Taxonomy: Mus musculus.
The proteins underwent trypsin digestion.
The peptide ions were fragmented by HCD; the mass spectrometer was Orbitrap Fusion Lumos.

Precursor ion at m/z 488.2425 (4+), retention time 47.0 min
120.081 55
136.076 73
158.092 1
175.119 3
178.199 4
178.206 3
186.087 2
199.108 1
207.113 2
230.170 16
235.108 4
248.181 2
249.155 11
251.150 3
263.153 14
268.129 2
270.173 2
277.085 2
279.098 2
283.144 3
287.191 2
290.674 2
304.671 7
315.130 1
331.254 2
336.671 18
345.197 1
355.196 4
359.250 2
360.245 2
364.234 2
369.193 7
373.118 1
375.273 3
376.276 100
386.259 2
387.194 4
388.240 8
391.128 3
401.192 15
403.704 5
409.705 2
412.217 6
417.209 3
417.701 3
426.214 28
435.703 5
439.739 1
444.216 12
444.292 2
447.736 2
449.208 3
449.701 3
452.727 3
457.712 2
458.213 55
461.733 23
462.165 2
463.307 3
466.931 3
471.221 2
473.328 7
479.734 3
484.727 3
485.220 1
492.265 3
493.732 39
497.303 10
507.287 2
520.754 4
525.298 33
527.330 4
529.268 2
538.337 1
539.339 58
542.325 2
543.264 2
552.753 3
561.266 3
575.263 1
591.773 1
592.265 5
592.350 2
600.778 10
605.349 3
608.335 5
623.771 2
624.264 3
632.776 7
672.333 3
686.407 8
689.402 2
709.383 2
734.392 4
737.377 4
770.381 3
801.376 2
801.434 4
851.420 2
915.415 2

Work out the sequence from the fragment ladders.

Precursor at m/z 488.2425 and 4+, hence neutral mass 1948.941 Da.

With water plus a proton (19.018) as the starting point, the y ladder from the C-terminus reads:
y1 376.276: +357.258 = K(+229.16)
y2 539.339: +163.063 = Y
y3 686.407: +147.068 = F
y4 801.434: +115.027 = D
What remains between the final y ion and the whole peptide (MH+)? 1148.51 = a gap of unknown composition

b series, reading in from the N-terminus, initial value a proton (1.007):
b1 287.191: +286.184 = G with the terminal +229.16
b2 388.240: +101.049 = T
b3 525.298: +137.058 = H
b4 672.333: +147.035 = M(+15.99)
b5 801.376: +129.043 = E
b6 915.415: +114.039 = N

Between the cleavages of b 915.415 and y 801.434, by the precursor mass: 234.11 = a gap that fits A + Y, or F + S, or H + P (order open)

From these steps alone: (tmt)-GTHM(ox)EN[234.11]DFYK(tmt).

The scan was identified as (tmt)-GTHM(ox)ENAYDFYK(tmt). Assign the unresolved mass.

Gap 234.11 -> AY (234.100)
The whole peptide comes to 1948.939 Da, against 1948.941 measured.

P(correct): 0.99
Peak labels: 120.081: F immonium | 136.076: Y immonium | 158.092: int NA-CO | 186.087: int NA | 207.113: int AY-CO | 230.170: cleaved tag | 235.108: int AY | 263.153: b3^2+ | 270.173: y2^2+ | 277.085: int M(ox)E | 279.098: int YD | 287.191: b1 | 315.130: int ENA | 336.671: b4^2+ | 359.250: y1-NH3 | 360.245: a2 | 373.118: int M(ox)EN-H2O | 376.276: y1 | 388.240: b2 | 391.128: int M(ox)EN | 401.192: b5^2+ | 449.208: b6-H2O^2+ | 449.701: b6-NH3^2+ | 458.213: b6^2+ | 462.165: int M(ox)ENA | 484.727: b7-H2O^2+ | 485.220: b7-NH3^2+ | 493.732: b7^2+ | 497.303: a3 | 507.287: b3-H2O | 525.298: b3 | 539.339: y2 | 575.263: b8^2+ | 608.335: b4-CH4SO | 623.771: b9-H2O^2+ | 624.264: b9-NH3^2+ | 632.776: b9^2+ | 672.333: b4 | 686.407: y3 | 737.377: b5-CH4SO | 801.376: b5 | 801.434: y4 | 851.420: b6-CH4SO | 915.415: b6